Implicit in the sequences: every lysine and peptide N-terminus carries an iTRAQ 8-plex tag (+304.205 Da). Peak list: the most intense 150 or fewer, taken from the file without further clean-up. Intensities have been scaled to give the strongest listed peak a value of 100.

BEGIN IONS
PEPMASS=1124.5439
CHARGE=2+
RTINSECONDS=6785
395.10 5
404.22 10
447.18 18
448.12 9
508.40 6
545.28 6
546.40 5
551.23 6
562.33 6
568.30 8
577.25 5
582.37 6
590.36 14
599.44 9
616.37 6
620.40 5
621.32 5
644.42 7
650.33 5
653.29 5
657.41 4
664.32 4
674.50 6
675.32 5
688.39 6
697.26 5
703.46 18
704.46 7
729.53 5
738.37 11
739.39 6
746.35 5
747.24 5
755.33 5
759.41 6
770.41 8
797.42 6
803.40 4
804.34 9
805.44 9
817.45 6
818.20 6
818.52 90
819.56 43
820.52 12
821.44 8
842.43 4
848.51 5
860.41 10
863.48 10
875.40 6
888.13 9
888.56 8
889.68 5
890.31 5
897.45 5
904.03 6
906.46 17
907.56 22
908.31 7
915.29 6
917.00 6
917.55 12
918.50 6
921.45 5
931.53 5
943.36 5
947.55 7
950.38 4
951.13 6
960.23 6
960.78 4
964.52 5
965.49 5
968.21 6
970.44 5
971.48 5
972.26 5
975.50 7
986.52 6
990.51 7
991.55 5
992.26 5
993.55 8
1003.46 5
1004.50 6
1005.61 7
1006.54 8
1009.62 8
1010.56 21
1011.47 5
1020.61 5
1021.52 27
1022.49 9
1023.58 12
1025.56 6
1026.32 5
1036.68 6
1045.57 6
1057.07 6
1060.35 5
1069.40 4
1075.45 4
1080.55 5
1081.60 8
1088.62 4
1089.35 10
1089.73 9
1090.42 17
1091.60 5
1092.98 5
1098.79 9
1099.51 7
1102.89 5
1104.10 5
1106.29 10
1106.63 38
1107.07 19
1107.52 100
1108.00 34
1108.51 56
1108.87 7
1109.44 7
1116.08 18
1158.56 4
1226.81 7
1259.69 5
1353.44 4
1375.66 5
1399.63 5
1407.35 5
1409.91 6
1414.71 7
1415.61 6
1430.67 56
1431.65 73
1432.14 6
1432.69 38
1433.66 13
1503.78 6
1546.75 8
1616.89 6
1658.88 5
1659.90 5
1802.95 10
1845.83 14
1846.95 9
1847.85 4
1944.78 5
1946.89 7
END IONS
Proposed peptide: VWLDPNETNEIAN[Deamidated]ANSR [favoured]; alternatively VWLDPNETN[Deamidated]EIANANSR [outside chance]; alternatively VWLDPNETNEIANAN[Deamidated]SR [outside chance]
Measured neutral mass: 2247.073 Da
Peak annotations for the leading candidate:
818.52: b4
1430.67: y13
819.56: b4 isotope
447.18: y4
703.46: b3
1090.42: y10
590.36: b2
404.22: b1
704.46: b3 isotope
875.40: y8
616.37: y6-NH3
545.28: y5-NH3
1091.60: y10 isotope
971.48: y9-H2O
897.45: b5-H2O
1259.69: b8
746.35: y7
1158.56: b7

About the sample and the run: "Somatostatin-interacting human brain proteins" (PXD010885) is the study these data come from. This one is from Homo sapiens. Recorded for this sample: material: brain frontal lobe extract; clinical group: non-dementia postmortem; extract: streptavidin affinity capture eluate with biotinylated somatostatin peptide baits; mixed baits: SST28, SST14, SST14Δ7–10 control. For digestion, trypsin was used. Fragmentation by CID; spectra measured on Orbitrap Fusion ETD. Fragment tolerance: 0.5 m/z.